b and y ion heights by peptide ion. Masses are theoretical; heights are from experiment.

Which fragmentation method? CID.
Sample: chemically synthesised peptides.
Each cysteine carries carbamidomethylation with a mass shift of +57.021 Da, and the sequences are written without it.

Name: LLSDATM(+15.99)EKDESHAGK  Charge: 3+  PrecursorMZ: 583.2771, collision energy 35
```
227.175 ... 60 = b2
574.256 ... 40 = y10(2+)
624.780 ... 10 = y11(2+)
660.298 ... 40 = y12(2+)
717.812 ... 40 = y13(2+)
761.328 ... 1000 = y14(2+)
817.870 ... 60 = y15(2+)
```

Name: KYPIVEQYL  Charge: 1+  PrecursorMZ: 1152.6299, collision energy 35
```
423.224 ... 20 = y3
502.302 ... 90 = b4
552.266 ... 20 = y4
601.371 ... 130 = b5
651.335 ... 30 = y5
730.413 ... 630 = b6
764.419 ... 30 = y6
858.472 ... 380 = b7
861.472 ... 970 = y7
1021.535 ... 1000 = b8
1024.535 ... 340 = y8
```

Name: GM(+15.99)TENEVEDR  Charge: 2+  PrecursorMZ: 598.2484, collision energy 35
```
175.119 ... 182 = y1
205.064 ... 182 = b2
290.146 ... 182 = y2
419.188 ... 818 = y3
435.154 ... 182 = b4
445.696 ... 91 = y7(2+)
496.220 ... 273 = y8(2+)
518.257 ... 818 = y4
549.197 ... 727 = b5
569.738 ... 727 = y9(2+)
647.299 ... 545 = y5
678.240 ... 273 = b6
761.342 ... 818 = y6
777.308 ... 364 = b7
890.385 ... 273 = y7
906.351 ... 182 = b8
991.433 ... 1000 = y8
1021.378 ... 182 = b9
```

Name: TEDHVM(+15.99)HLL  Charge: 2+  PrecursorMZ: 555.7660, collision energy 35
```
231.098 ... 40 = b2
245.186 ... 60 = y2
346.124 ... 30 = b3
382.245 ... 70 = y3
383.207 ... 40 = y6(2+)
433.677 ... 390 = b7(2+)
440.721 ... 220 = y7(2+)
483.183 ... 50 = b4
490.219 ... 1000 = b8(2+)
505.242 ... 30 = y8(2+)
529.280 ... 110 = y4
582.252 ... 80 = b5
628.349 ... 50 = y5
729.287 ... 70 = b6
765.408 ... 50 = y6
866.346 ... 250 = b7
880.435 ... 90 = y7
979.430 ... 10 = b8
```

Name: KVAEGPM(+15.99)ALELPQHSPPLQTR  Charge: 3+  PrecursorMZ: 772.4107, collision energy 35
```
356.211 ... 28 = y6(2+)
400.702 ... 14 = b8(2+)
404.225 ... 28 = y3
428.250 ... 69 = b4
468.257 ... 111 = y8(2+)
485.272 ... 28 = b5
578.308 ... 42 = b11(2+)
580.812 ... 375 = y10(2+)
614.362 ... 83 = y5
637.354 ... 653 = y11(2+)
690.863 ... 42 = b13(2+)
701.875 ... 83 = y12(2+)
711.415 ... 1000 = y6
729.360 ... 97 = b7
758.418 ... 97 = y13(2+)
759.393 ... 236 = b14(2+)
793.936 ... 167 = y14(2+)
798.447 ... 542 = y7
800.397 ... 42 = b8
802.909 ... 486 = b15(2+)
851.435 ... 14 = b16(2+)
867.454 ... 14 = y15(2+)
899.961 ... 28 = b17(2+)
913.481 ... 42 = b9
915.980 ... 83 = y16(2+)
935.506 ... 278 = y8
944.491 ... 625 = y17(2+)
956.503 ... 42 = b18(2+)
1009.012 ... 222 = y18(2+)
1020.533 ... 28 = b19(2+)
1042.524 ... 361 = b10
1044.531 ... 736 = y19(2+)
1063.564 ... 56 = y9
1071.057 ... 28 = b20(2+)
1094.065 ... 375 = y20(2+)
1155.608 ... 333 = b11
1160.617 ... 208 = y10
1273.701 ... 42 = y11
1380.719 ... 97 = b13
1402.744 ... 14 = y12
```

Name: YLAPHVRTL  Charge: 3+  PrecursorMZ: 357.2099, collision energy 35
```
277.155 ... 130 = b2
291.655 ... 30 = b5(2+)
313.193 ... 380 = y5(2+)
348.192 ... 30 = b3
361.719 ... 130 = y6(2+)
389.251 ... 10 = y3
397.238 ... 1000 = y7(2+)
453.780 ... 410 = y8(2+)
469.764 ... 20 = b8(2+)
488.319 ... 50 = y4
625.378 ... 10 = y5
```

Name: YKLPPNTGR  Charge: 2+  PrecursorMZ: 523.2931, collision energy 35
```
292.166 ... 340 = b2
321.172 ... 40 = y6(2+)
377.714 ... 20 = y7(2+)
405.250 ... 400 = b3
441.761 ... 20 = y8(2+)
502.302 ... 20 = b4
544.284 ... 40 = y5
641.337 ... 1000 = y6
754.421 ... 500 = y7
```